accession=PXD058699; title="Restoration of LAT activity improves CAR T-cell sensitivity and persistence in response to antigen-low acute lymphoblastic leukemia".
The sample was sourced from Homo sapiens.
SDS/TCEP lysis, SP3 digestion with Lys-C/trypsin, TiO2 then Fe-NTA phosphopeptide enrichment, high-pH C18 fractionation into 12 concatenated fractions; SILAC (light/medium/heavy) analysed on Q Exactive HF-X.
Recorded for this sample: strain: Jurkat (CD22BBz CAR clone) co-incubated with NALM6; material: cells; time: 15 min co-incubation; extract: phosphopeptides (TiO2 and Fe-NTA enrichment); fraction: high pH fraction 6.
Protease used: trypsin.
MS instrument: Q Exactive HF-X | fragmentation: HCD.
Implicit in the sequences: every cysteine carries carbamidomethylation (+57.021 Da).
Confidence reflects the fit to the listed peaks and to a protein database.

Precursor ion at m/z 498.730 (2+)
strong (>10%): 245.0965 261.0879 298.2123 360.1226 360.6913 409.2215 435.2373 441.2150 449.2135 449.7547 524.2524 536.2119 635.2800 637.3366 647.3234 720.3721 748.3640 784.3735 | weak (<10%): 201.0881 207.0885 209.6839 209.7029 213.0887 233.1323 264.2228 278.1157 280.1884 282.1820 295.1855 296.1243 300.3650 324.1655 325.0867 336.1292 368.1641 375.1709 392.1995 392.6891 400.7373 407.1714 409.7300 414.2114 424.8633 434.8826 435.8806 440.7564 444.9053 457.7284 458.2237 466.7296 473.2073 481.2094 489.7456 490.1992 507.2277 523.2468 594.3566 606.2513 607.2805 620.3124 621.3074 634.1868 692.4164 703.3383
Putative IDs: {"DPM(+15.99)IDNNR(+6.02)": 0.99}
Modified residues: oxidation on M3 and a heavy SILAC label on R8; Molecular formula: C32[13C]6H63N13O16S; Theoretical neutral mass: 995.4438 Da; Backbone bonds with an ion: 6 of 7; Protein's organism: Homo sapiens; Precursor neutral mass: 995.445 Da; Order not shown by the fragments: N7-R8
Matched peaks:
213.0887 → b2
245.0965 → internal PM(+15.99)
295.1855 → y2
296.1243 → b3-CH4SO
360.1226 → b3
360.6913 → y6-CH4SO++
392.1995 → y3-NH3
392.6891 → y6++
409.2215 → y3
441.2150 → y7++
466.7296 → parent-CH4SO++
473.2073 → b4
490.1992 → internal M(+15.99)IDN
507.2277 → y4-NH3
524.2524 → y4
620.3124 → y5-NH3
637.3366 → y5
720.3721 → y6-CH4SO
784.3735 → y6